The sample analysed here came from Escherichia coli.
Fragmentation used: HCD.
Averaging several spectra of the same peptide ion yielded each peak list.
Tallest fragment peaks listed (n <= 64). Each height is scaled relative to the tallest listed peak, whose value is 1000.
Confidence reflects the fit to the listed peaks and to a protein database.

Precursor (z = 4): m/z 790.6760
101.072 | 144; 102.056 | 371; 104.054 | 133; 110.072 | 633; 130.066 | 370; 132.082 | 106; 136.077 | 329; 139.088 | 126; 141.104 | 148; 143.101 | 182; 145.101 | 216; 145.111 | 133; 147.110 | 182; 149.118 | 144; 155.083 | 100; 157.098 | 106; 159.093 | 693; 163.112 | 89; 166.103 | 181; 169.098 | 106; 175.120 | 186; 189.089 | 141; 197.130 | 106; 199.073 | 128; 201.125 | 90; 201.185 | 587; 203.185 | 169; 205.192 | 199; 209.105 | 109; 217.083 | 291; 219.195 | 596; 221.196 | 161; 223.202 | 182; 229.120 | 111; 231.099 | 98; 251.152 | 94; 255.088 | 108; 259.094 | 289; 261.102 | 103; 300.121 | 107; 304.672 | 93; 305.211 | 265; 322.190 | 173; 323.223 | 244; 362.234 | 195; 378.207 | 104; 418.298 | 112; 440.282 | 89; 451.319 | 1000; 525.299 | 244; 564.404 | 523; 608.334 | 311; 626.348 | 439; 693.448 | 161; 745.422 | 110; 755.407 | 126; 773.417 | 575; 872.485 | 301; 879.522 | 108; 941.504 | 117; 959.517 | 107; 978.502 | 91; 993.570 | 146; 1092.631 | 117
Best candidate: [iTRAQ8plex]-GYTFVSETDTEVIAHLVNWELK[iTRAQ8plex]
Confidence: 0.99
Molecular formula: C131[13C]14H223N33[15N]2O43
Taxon: Escherichia coli
Order not fixed by the main ion series: E7-L16
Assigned peaks:
101.072 | 144 <unknown>; 102.056 | 371 <immonium E>; 104.054 | 133 <unknown>; 110.072 | 633 <immonium H>; 130.066 | 370 <unknown>; 132.082 | 106 <unknown>; 136.077 | 329 <immonium Y>; 139.088 | 126 <unknown>; 141.104 | 148 <unknown>; 143.101 | 182 <unknown>; 145.101 | 216 <unknown>; 145.111 | 133 <unknown>; 147.110 | 182 <unknown>; 149.118 | 144 <unknown>; 155.083 | 100 <unknown>; 157.098 | 106 <unknown>; 159.093 | 693 <immonium W>; 163.112 | 89 <unknown>; 166.103 | 181 <unknown>; 169.098 | 106 <unknown>; 175.120 | 186 <unknown>; 189.089 | 141 <SE-CO internal>; 197.130 | 106 <unknown>; 199.073 | 128 <SE-H2O internal>; 201.125 | 90 <EV-CO internal>; 201.185 | 587 <unknown>; 203.185 | 169 <unknown>; 205.192 | 199 <unknown>; 209.105 | 109 <AH internal>; 217.083 | 291 <SE internal>; 219.195 | 596 <unknown>; 221.196 | 161 <unknown>; 223.202 | 182 <unknown>; 229.120 | 111 <EV internal>; 231.099 | 98 <ET internal>; 251.152 | 94 <HL internal>; 255.088 | 108 <unknown>; 259.094 | 289 <unknown>; 261.102 | 103 <unknown>; 300.121 | 107 <unknown>; 304.672 | 93 <unknown>; 305.211 | 265 <intact tag>; 322.190 | 173 <IAH internal>; 323.223 | 244 <unknown>; 362.234 | 195 <b_1>; 378.207 | 104 <unknown>; 418.298 | 112 <unknown>; 440.282 | 89 <unknown>; 451.319 | 1000 <y_1>; 525.299 | 244 <b_2>; 564.404 | 523 <y_2>; 608.334 | 311 <b_3-H2O>; 626.348 | 439 <b_3>; 693.448 | 161 <y_3>; 745.422 | 110 <a_4>; 755.407 | 126 <b_4-H2O>; 773.417 | 575 <b_4>; 872.485 | 301 <b_5>; 879.522 | 108 <y_4>; 941.504 | 117 <b_6-H2O>; 959.517 | 107 <b_6>; 978.502 | 91 <unknown>; 993.570 | 146 <y_5>; 1092.631 | 117 <y_6>